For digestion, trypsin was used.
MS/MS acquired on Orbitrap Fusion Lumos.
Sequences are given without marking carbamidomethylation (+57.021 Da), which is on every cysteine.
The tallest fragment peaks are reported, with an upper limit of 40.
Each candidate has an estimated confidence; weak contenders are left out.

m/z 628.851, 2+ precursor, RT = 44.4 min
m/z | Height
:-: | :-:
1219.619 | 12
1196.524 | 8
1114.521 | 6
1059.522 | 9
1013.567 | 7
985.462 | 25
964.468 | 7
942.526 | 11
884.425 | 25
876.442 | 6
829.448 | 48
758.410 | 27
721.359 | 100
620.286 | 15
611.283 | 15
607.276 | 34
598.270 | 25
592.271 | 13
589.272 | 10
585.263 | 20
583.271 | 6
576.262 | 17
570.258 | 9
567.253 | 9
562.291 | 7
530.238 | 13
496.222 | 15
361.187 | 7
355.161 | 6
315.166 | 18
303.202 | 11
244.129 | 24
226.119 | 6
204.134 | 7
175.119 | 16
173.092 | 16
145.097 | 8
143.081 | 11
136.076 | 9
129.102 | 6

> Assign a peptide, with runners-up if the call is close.
1. TAAAIAGQNGVVGK (confident)

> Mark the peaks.
y2 = 204.134, y3 = 303.202, y8 = 758.410, y9 = 829.448, y10 = 942.526, y11 = 1013.567, b2 = 173.092, b3 = 244.129, b4 = 315.166, y1-H2O = 129.102, b3-H2O = 226.119, a2 = 145.097

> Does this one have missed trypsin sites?
It has none.

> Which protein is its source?
Sulfide:quinone oxidoreductase, mitochondrial (g.31500, A0A1B6G3B2, Cuerna arida), residues 330 to 343.